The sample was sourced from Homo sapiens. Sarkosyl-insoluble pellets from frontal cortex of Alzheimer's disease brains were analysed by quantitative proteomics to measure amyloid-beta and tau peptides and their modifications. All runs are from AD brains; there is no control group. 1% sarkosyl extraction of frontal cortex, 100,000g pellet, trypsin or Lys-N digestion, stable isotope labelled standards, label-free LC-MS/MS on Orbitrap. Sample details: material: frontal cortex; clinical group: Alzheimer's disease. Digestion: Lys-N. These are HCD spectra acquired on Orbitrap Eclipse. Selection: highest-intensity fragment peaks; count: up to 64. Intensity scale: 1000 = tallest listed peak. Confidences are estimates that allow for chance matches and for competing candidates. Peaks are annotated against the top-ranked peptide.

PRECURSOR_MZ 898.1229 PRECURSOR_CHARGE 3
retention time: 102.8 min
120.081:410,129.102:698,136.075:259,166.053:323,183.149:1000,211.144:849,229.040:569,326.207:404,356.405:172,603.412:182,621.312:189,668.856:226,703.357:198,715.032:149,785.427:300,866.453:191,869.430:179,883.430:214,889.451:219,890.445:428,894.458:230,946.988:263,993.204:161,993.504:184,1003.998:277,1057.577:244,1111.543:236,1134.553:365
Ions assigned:
326.207: y3 +PLP
1057.577: b10
890.445: b16^2
946.988: b17^2 +L
1003.998: b18^2 +N
1134.553: b20^2 +TC[Carbamidomethyl]
211.144: b2-17
136.075: imm Y
Suggested sequence: KVEKDSTGLVN[Deamidated]YLTDDLNTC[Carbamidomethyl]VPLP (weak); alternatively KVEKDSTGLVNYLTDDLNTC[Carbamidomethyl]VPLP isolated at M+1 (very weak)
Observed mass: 2691.347 Da